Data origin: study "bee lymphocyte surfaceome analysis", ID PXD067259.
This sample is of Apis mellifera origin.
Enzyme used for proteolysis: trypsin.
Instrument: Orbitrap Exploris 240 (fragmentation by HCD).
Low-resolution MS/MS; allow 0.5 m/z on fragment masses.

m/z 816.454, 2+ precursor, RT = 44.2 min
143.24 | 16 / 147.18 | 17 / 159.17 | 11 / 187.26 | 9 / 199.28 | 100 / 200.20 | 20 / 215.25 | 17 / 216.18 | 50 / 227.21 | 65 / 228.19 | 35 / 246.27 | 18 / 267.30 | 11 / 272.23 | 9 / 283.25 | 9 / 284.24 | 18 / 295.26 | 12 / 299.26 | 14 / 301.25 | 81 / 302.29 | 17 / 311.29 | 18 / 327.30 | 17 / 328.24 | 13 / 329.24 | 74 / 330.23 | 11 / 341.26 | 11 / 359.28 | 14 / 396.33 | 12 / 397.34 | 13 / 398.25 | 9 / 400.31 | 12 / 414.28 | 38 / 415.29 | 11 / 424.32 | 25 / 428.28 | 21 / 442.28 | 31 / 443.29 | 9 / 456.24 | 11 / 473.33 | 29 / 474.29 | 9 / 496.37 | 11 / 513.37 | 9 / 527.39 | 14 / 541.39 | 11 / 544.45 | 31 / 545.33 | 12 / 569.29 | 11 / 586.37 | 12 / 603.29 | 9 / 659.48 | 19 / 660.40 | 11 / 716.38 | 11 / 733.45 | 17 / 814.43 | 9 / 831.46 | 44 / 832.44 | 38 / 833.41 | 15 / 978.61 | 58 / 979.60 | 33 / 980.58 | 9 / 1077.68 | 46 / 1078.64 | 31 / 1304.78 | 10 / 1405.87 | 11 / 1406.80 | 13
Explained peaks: 199.28 (a2); 227.21 (b2); 978.61 (y9); 1077.68 (y10); 831.46 (y8); 979.60 (y9 iso1); 442.28 (b5); 1078.64 (y10 iso1); 544.45 (y5); 473.33 (y4); 424.32 (b5-H2O); 659.48 (y6); 246.27 (y2); 147.18 (y1); 527.39 (a6 or y5-NH3); 359.28 (y3); 545.33 (y5 iso1); 1405.87 (y14); 341.26 (y3-H2O); 660.40 (y6 iso1); 1304.78 (y13); 443.29 (b5 iso1); 474.29 (y4 iso1); 814.43 (y8-NH3)
Best match: ILTGGIVFGDDANLVK
Estimated confidence: almost certain
Elemental formula: C74H122N18O23 | Monoisotopic mass: 1630.8930 Da | Intensity explained: 47% | Protein match: Heat shock protein 60A (409384, A0A7M7R753) | Protein positions: 313-328 | Protein's organism: Apis mellifera | Cleavage: one end was not made by the enzyme | Stretches of unproven order: G9-D10